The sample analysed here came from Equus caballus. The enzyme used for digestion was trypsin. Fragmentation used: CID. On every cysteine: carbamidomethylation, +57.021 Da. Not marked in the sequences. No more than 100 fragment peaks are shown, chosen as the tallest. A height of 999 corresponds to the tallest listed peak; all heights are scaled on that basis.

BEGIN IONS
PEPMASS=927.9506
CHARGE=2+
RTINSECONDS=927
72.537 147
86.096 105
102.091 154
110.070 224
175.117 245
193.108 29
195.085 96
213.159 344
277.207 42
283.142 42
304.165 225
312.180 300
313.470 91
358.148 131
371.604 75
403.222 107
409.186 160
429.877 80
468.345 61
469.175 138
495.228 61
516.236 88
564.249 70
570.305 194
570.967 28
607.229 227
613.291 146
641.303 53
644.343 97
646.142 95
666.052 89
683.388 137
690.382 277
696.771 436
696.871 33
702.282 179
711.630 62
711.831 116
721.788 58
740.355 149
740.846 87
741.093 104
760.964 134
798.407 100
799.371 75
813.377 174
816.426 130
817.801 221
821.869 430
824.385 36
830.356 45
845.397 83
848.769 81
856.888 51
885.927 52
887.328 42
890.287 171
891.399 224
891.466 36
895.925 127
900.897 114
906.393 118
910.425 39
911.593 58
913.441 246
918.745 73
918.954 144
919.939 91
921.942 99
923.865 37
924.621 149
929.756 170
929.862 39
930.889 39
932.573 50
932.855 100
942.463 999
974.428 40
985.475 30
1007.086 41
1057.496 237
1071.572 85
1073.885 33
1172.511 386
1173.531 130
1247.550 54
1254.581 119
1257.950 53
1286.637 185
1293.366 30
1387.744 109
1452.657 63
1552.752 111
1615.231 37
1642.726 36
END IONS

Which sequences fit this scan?
IVYGHLDDPANQEVER, probability 99%

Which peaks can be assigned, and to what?
y1 +R	175.117
y2 +E	304.165
y3 +V	403.222
y7	845.397
y8 +P	942.463
y9 +D	1057.496
y10 +D	1172.511
y12^2 +HL	711.831
y13^2 +G	740.355
y14 +Y	1642.726
y14^2	821.869
b2 +IV	213.159
b5 +YGH	570.305
b6 +L	683.388
b7 +D	798.407
b8 +D	913.441
b13	1452.657
y14-NH3^2	813.377
precursor-H2O^2	918.954
internal YGH	358.148
imm(L/I)	86.096
imm(H)	110.070

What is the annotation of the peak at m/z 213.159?
Peak at m/z 213.159, assigned b2: the first 2 residues (IV), charge 1+.